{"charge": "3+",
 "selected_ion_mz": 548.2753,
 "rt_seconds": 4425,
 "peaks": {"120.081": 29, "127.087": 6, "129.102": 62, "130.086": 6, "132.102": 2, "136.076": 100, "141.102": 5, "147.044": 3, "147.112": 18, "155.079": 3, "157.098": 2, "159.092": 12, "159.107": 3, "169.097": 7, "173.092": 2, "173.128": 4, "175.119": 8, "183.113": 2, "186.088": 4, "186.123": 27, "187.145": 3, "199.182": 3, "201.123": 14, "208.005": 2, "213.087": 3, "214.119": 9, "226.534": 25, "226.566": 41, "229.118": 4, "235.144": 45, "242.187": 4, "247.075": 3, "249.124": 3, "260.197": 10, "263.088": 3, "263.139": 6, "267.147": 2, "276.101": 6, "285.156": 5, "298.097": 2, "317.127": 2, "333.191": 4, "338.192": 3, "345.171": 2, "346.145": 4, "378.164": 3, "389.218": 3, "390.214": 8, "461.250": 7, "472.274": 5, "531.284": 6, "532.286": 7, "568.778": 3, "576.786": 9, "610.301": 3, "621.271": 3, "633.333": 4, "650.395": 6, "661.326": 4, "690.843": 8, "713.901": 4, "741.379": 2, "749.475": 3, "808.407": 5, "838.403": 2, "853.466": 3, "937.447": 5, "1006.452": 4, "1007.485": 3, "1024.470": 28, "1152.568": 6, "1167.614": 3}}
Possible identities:
* YVDIKSEFEAAGWK: 0.99
Modified residues: none
Theoretical neutral mass: 1641.8039 Da
Bonds covered: 12 of 13
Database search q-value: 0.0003
Peptide ends: one end was not made by the enzyme
Interpreted peaks:
ion	m/z
imm(F)	120.081
y1-H2O	129.102
y1-NH3	130.086
imm(Y)	136.076
y1	147.112
imm(W)	159.092
internal DI-CO	201.123
internal DI	229.118
a2	235.144
internal IK	242.187
b2	263.139
y2	333.191
b3	378.164
y3	390.214
y4	461.250
y5	532.286
y10(2+)	576.786
y11(2+)	633.333
y6	661.326
y12(2+)	690.843
y7	808.407
y8	937.447
y9-H2O	1006.452
y9	1024.470
y10	1152.568

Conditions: The analysed material came from Fervidobacterium changbaicum. Sample details: strain: CBS-1; genome: CP026721. Enzyme used for proteolysis: trypsin. Mass spectrometer: Orbitrap Exploris 480.